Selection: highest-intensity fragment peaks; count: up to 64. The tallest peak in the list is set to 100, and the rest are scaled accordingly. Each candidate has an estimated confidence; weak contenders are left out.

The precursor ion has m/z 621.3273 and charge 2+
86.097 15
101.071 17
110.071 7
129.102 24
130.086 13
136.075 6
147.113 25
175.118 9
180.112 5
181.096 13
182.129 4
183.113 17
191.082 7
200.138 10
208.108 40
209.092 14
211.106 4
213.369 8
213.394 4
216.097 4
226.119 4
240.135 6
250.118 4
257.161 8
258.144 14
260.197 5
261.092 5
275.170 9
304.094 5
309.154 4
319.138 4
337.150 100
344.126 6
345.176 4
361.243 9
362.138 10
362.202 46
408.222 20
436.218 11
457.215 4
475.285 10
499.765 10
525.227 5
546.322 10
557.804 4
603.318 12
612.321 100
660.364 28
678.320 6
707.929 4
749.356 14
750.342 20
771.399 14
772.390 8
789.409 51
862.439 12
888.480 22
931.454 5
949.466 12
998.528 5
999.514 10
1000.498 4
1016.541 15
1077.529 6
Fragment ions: 147.11 [y1]; 275.17 [y2]; 362.20 [y3]; 475.29 [y4]; 546.32 [y5]; 660.36 [y6]; 789.41 [y7]; 888.48 [y8]; 1016.54 [y9]; 226.12 [b2]; 129.10 [y1-H2O]; 130.09 [y1-NH3]; 257.16 [y2-H2O]; 258.14 [y2-NH3]; 345.18 [y3-NH3]; 771.40 [y7-H2O]; 772.39 [y7-NH3]; 998.53 [y9-H2O]; 999.51 [y9-NH3]; 499.77 [y9-H2O++]; 208.11 [b2-H2O]; 209.09 [b2-NH3]; 337.15 [b3-NH3]; 436.22 [b4-NH3]; 678.32 [b6-H2O]; 749.36 [b7-H2O]; 750.34 [b7-NH3]; 862.44 [b8-H2O]; 949.47 [b9-H2O]; 1077.53 [b10-H2O]; 101.07 [a1]; 612.32 [precursor-H2O++]; 216.10 [int. SQ]; 86.10 [imm. L/I]
Best match: QPQVENALSQK - 0.99
Mods: none; Elemental formula: C52H88N16O19; Calculated monoisotopic mass: 1240.6412 Da; Cleavages seen: 9 of 10; Neutral mass: 1240.640 Da; Residues whose order the peaks leave open: Q1-P2

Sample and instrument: Sample species: Maribacter sp. MAR_2009_72. The sample: strain: MAR_2009_72 (DSM 29384); material: cells; medium: HaHa_100V with 0.3 g/L casamino acids; treatment: galactose; dose: 2 g/L; time: harvest at OD600 0.25. Digestion of the proteins employed trypsin. MS2 spectra: HCD, acquired on Q Exactive HF.